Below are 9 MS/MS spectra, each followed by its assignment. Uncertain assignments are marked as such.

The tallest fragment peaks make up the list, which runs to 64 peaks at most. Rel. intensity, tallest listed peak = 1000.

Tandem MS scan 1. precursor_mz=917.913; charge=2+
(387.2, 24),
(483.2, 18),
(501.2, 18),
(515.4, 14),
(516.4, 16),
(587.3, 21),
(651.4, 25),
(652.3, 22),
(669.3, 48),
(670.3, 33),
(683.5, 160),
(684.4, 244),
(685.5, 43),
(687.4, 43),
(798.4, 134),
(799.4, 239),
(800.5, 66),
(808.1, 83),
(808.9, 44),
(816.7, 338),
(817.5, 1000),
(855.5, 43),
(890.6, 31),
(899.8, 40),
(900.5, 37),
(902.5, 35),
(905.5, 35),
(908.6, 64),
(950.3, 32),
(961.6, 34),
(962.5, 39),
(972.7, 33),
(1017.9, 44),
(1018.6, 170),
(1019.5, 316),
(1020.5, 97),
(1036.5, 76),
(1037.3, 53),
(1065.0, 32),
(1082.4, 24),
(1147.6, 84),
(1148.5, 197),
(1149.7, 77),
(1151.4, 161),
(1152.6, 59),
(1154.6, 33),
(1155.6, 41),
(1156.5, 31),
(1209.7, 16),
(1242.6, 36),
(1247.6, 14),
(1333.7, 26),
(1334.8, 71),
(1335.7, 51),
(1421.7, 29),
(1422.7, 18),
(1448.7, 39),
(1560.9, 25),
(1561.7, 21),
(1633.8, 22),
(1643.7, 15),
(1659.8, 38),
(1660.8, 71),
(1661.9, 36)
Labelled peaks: 387.2: y3+ | 483.2: b5-H2O+ | 501.2: b5+ | 516.4: y4+ | 587.3: y5+ | 669.3: b6-H2O+ | 684.4: y6+ | 685.5: y6+ 13C | 687.4: b6+ | 798.4: b7-H2O+ | 799.4: y7+ | 800.5: y7+ 13C | 817.5: y14++ | 962.5: y8+ | 1019.5: y9+ | 1020.5: y9+ 13C | 1036.5: b9+ | 1037.3: b9+ 13C | 1148.5: y10+ | 1149.7: y10+ 13C | 1151.4: b10+ | 1152.6: b10+ 13C | 1334.8: y11+ | 1335.7: y11+ 13C | 1421.7: y12+ | 1422.7: y12+ 13C | 1448.7: b13+ | 1561.7: b14+ | 1633.8: y14+ | 1643.7: b15-NH3+ | 1660.8: b15+ | 1661.9: b15+ 13C
Suggested sequence: SNPDSWEGYDPAQ[Deamidated]LVR
Probability: 95%
Competing matches: none

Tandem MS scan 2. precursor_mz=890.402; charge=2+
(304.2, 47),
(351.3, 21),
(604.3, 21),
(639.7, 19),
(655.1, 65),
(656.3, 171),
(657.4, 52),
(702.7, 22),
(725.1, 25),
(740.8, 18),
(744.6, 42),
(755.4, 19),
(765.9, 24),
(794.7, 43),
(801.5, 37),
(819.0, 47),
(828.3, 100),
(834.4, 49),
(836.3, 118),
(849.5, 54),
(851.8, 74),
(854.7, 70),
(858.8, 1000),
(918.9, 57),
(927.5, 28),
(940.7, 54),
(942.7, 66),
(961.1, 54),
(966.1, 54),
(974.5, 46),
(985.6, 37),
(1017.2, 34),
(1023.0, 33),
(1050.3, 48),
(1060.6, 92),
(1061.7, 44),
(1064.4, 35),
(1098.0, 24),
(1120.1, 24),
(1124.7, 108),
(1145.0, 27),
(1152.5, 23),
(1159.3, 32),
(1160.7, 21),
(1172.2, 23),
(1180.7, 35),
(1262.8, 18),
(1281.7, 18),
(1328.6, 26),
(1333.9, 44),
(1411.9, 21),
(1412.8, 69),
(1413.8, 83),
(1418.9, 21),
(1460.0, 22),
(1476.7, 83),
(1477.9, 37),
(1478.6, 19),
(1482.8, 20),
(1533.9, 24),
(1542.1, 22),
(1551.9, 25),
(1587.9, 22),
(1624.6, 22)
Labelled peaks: 304.2: y2+ | 656.3: b6+ | 657.4: b6+ 13C | 801.5: y7-H2O+ | 1124.7: y10+ | 1476.7: b14+ | 1477.9: b14+ 13C | 1482.8: y14+
Suggested sequence: [Delta:H(2)C(2)]-RDGSVDGFTPM[Oxidation]GVDER
Probability: 35%
Competing matches: none

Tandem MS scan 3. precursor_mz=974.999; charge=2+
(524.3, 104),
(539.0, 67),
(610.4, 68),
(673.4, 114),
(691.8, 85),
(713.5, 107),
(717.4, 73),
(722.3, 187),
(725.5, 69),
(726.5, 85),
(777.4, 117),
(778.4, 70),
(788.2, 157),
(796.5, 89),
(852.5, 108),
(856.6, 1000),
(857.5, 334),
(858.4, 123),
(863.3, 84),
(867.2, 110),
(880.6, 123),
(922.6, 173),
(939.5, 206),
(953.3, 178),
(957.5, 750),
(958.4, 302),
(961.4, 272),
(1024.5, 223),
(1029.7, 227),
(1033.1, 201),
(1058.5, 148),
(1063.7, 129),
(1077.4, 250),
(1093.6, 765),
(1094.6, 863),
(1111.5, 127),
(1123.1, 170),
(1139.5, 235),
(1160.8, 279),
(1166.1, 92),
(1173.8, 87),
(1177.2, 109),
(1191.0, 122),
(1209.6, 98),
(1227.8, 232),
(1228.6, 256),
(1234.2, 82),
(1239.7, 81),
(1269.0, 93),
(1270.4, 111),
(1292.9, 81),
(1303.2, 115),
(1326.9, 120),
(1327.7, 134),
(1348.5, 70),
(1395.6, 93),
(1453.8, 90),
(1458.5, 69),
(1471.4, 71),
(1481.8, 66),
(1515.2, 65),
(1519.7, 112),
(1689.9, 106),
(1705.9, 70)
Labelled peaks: 524.3: b4+ | 722.3: b6+ | 856.6: y8+ | 857.5: y8+ 13C | 1093.6: b9+ | 1173.8: b10-NH3+ | 1209.6: y11-H2O+ | 1227.8: y11+ | 1326.9: y12+
Suggested sequence: FYNVVVEELPS[Formyl]NVADLL
Probability: 30%
Competing matches: none

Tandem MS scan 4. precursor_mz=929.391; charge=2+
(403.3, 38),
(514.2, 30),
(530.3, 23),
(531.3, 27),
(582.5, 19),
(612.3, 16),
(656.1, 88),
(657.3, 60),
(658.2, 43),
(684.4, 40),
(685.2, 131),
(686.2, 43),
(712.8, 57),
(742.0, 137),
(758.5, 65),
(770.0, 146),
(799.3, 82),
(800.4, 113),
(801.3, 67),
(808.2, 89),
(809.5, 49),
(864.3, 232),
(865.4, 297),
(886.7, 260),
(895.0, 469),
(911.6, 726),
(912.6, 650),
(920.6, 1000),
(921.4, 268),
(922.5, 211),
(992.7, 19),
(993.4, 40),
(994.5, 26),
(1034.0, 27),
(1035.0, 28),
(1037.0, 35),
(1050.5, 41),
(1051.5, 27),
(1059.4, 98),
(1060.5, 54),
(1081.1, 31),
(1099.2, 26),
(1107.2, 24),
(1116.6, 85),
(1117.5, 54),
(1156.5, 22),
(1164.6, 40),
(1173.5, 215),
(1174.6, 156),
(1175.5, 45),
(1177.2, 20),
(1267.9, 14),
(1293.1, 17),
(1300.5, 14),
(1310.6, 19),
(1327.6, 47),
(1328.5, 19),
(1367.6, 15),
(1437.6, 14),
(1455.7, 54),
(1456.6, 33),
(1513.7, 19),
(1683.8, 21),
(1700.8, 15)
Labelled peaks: 403.3: y5+ | 514.2: y6-NH3+ | 656.1: y15++ | 684.4: y16++ | 685.2: b7+ | 686.2: b7+ 13C | 712.8: y17++ | 770.0: y19++ | 799.3: b9+ | 808.2: y9+ | 865.4: y10+ | 920.6: precursor-H2O++ | 993.4: b11+ | 994.5: b11+ 13C | 1050.5: b12+ | 1051.5: b12+ 13C | 1059.4: y12+ | 1060.5: y12+ 13C | 1107.2: b13+ | 1116.6: y13+ | 1117.5: y13+ 13C | 1156.5: y14-NH3+ | 1164.6: b14+ | 1173.5: y14+ | 1174.6: y14+ 13C | 1327.6: b15+ | 1328.5: b15+ 13C | 1437.6: b16-H2O+ | 1455.7: b16+ | 1456.6: b16+ 13C | 1683.8: b20+
Suggested sequence: [Formyl]-YQGGGGHGGHGGGGYQGGGGR
Probability: 85%
Competing matches: none

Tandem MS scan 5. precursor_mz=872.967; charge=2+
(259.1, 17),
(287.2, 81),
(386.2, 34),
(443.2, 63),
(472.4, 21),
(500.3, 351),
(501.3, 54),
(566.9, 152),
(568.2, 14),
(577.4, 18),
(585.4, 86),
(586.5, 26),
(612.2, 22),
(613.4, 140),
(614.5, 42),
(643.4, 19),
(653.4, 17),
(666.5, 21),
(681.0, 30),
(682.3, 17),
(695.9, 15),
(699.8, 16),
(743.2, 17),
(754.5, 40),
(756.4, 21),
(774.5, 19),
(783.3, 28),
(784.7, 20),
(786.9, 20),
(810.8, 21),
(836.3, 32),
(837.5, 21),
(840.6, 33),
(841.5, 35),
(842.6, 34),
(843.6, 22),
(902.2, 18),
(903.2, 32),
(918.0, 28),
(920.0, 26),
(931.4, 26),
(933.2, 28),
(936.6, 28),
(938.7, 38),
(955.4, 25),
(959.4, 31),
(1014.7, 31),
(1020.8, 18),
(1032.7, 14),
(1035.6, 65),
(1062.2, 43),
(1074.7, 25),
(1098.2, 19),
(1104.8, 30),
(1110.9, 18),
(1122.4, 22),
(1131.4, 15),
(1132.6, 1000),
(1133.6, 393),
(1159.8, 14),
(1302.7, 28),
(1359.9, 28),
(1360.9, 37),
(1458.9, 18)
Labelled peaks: 287.2: b2+ | 386.2: b3+ | 443.2: b4+ | 472.4: a5+ | 500.3: b5+ | 501.3: b5+ 13C | 566.9: y10++ | 585.4: a6+ | 613.4: b6+ | 614.5: b6+ 13C | 653.4: y5+ | 754.5: y6+ | 1035.6: y9+ | 1074.7: b11-H2O+ | 1132.6: y10+ | 1133.6: y10+ 13C | 1302.7: y12+
Suggested sequence: [Delta:H(2)C(2)]-IFVGGLPPALTSDEFR
Probability: 90%
Competing matches: none

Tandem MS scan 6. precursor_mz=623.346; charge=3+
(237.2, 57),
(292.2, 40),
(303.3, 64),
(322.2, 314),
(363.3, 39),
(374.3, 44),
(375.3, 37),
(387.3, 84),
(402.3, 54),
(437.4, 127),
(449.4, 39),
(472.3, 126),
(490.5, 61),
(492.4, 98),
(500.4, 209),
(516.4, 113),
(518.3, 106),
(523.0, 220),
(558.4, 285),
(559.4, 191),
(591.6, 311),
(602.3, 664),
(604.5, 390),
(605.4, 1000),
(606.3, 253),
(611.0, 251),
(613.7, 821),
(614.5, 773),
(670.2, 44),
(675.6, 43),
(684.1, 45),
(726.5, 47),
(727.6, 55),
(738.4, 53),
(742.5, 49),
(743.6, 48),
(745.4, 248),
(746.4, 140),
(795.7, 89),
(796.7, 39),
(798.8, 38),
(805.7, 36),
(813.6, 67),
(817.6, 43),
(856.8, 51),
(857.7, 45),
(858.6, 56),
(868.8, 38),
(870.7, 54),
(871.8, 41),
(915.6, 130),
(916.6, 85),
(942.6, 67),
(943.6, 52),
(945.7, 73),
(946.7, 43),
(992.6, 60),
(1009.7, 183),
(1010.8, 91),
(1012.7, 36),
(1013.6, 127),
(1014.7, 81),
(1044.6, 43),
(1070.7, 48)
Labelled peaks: nothing assigned
Suggested sequence: unknown

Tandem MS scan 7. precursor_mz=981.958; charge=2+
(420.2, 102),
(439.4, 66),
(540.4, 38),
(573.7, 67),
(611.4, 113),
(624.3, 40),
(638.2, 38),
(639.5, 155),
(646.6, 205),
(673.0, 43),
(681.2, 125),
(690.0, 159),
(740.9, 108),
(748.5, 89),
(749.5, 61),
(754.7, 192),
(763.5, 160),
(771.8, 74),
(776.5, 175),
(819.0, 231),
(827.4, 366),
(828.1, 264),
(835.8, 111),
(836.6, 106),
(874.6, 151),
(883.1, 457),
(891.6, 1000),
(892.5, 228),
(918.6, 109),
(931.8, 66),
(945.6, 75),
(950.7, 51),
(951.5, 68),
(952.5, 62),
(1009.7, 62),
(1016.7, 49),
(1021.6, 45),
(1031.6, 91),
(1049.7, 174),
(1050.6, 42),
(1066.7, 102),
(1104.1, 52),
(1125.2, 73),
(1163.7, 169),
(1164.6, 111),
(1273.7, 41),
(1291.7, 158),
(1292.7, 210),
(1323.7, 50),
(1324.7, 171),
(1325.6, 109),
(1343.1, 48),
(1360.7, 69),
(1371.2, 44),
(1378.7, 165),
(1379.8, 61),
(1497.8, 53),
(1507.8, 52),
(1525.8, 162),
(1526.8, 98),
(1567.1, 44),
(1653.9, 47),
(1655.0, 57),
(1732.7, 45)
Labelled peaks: 420.2: y3-H2O+ | 439.4: b4+ | 540.4: b5+ | 611.4: a6+ | 639.5: b6+ | 646.6: b12++ | 690.0: b13++ | 748.5: a7+ | 776.5: b7+ | 874.6: b8-NH3+ | 891.6: b8+ | 892.5: b8+ 13C | 945.6: b9-NH3+ | 1021.6: a10+ | 1031.6: b10-H2O+ | 1049.7: b10+ | 1050.6: b10+ 13C | 1163.7: b11+ | 1164.6: b11+ 13C | 1273.7: b12-H2O+ | 1291.7: b12+ | 1324.7: y11+ | 1325.6: y11+ 13C | 1360.7: b13-H2O+ | 1378.7: b13+ | 1379.8: b13+ 13C | 1497.8: a14+ | 1525.8: b14+ | 1526.8: b14+ 13C | 1653.9: b15+ | 1655.0: b15+ 13C
Suggested sequence: RGPQTVHDASNQSFQQY
Probability: 99%
Competing matches: none

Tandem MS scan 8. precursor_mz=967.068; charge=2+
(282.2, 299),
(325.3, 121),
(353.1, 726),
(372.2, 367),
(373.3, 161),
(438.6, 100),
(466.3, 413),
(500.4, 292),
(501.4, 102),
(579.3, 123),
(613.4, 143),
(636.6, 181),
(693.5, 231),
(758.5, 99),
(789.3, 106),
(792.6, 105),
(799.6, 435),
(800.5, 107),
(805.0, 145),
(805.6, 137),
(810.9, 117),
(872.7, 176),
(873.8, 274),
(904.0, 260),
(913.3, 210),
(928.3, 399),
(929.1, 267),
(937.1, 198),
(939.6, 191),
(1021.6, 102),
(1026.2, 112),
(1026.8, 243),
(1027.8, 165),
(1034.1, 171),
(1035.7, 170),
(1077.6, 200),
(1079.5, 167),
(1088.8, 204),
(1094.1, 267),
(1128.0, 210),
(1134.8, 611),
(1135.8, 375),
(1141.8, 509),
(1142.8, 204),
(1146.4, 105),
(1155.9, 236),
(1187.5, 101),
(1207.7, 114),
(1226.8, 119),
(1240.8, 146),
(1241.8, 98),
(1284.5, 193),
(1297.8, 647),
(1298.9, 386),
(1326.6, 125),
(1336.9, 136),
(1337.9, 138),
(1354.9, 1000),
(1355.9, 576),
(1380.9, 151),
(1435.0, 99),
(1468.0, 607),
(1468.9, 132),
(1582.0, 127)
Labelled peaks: 282.2: b3+ | 325.3: a4+ | 353.1: b4+ | 372.2: y4+ | 466.3: b5+ | 500.4: y5+ | 501.4: y5+ 13C | 613.4: y6+ | 636.6: b7+ | 693.5: b8+ | 792.6: b9+ | 799.6: y7+ | 800.5: y7+ 13C | 1021.6: b11+ | 1026.8: y9+ | 1027.8: y9+ 13C | 1134.8: b12+ | 1135.8: b12+ 13C | 1141.8: y10+ | 1142.8: y10+ 13C | 1240.8: y11+ | 1241.8: y11+ 13C | 1297.8: y12+ | 1298.9: y12+ 13C | 1354.9: y13+ | 1355.9: y13+ 13C | 1468.0: y14+ | 1468.9: y14+ 13C
Suggested sequence: [Delta:H(2)C(2)]-LAAAILGGVDNIWIKPGAK
Probability: 90%
Competing matches: none

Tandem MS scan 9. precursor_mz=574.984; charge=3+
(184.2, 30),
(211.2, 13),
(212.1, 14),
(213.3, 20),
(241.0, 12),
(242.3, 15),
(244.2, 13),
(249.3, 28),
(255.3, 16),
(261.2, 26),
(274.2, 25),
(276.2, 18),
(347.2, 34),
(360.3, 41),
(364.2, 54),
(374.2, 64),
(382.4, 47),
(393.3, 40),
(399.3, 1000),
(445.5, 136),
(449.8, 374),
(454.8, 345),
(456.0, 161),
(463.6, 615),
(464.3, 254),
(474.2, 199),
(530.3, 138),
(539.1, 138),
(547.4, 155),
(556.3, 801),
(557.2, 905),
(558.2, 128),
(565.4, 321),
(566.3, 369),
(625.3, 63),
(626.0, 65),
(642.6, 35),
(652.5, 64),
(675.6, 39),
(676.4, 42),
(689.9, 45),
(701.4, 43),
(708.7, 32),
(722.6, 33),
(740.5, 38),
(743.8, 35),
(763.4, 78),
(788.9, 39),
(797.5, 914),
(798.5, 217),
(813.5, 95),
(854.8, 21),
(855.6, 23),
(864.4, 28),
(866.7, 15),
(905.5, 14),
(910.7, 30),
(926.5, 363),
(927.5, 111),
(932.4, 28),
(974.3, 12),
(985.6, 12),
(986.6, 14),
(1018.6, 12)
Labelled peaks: nothing assigned
Suggested sequence: unidentified

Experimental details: The material is from Arabidopsis thaliana. Protease for the digest: trypsin. Recorded on LTQ Orbitrap Velos. Fragments were measured at unit resolution, so match them within 0.5 m/z.